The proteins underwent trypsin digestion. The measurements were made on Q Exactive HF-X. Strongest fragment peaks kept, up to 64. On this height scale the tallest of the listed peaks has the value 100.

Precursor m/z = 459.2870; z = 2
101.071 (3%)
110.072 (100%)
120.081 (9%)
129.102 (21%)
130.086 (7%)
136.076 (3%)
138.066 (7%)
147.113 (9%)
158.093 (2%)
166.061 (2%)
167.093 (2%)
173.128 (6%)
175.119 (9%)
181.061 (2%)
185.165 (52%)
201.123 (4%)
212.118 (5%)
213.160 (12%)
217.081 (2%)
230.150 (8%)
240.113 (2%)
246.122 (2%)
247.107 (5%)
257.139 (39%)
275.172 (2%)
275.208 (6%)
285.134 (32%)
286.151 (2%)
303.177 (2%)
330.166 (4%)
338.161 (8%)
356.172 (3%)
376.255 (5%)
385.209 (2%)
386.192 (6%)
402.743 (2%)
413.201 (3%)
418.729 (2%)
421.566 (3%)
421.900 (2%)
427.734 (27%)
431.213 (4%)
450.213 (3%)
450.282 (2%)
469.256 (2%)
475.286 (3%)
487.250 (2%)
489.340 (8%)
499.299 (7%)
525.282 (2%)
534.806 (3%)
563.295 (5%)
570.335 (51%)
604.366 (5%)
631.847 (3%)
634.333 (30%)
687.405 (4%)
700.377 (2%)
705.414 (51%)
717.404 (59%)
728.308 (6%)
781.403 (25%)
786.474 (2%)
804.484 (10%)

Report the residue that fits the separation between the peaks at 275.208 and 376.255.
Gap of 101.047 observed, consistent with residue mass 101.048 for threonine (T).

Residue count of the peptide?
Residue count: 8.

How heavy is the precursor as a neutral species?
The neutral mass is 916.559 Da, from (m/z − 1.00728) × 2.

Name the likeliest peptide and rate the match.
LVTEVTKK
Match probability: 0.99
Other possibilities: -

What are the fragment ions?
129.102 y1-H2O; 130.086 y1-NH3; 147.113 y1; 185.165 a2; 213.160 b2; 275.208 y2; 330.166 int(VTE); 376.255 y3; 402.743 y7^2; 431.213 int(TEVT); 450.282 precursor-H2O^2; 604.366 y5; 687.405 y6-H2O; 705.414 y6; 786.474 y7-H2O; 804.484 y7

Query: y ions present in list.
y1, y2, y3, y5, y6 and y7.